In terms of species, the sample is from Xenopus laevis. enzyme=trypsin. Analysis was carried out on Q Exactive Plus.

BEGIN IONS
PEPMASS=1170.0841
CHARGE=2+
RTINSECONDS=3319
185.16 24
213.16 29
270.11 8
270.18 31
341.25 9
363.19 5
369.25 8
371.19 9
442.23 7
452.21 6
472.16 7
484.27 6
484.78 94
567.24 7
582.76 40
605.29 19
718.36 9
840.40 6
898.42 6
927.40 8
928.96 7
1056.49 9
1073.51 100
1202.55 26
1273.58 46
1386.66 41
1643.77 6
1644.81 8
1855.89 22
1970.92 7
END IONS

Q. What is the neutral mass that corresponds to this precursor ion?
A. 2338.154 Da, obtained as 2 × (m/z − 1.00728).

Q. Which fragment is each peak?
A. 363.19 y(3) +TDK | 605.29 y(5) +NQ | 718.36 y(6) +L | 1073.51 y(9) +PEE | 1202.55 y(10) +E | 1273.58 y(11) +A | 1386.66 y(12) +L | 1855.89 y(17) | 1970.92 y(18) +D | 213.16 b(2) +IV | 270.18 b(3) +G | 369.25 b(4) +V | 484.27 b(5) +D | 840.40 b(9) | 1056.49 y(9)-17 | 185.16 a(2) | 341.25 a(4) | 270.11 internal PDG | 371.19 internal VGVD

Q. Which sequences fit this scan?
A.
#1 IVGVDPDGSILAEPEELNQTDK	99%

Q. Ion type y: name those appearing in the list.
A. y3, y5, y6, y9, y10, y11, y12, y17 and y18.

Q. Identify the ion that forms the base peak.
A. Peak m/z 1073.51 -> y(9): the last 9 residues (PEELNQTDK), charge 1+.

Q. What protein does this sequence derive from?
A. Cystathionine beta-synthase (cbs.L, Q7ZXW6), residues 273 to 294; the same sequence is also encoded elsewhere (other genes: 1).

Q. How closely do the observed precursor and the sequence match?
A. Since the calculated m/z is 1170.0843, the error works out to -0.2 ppm.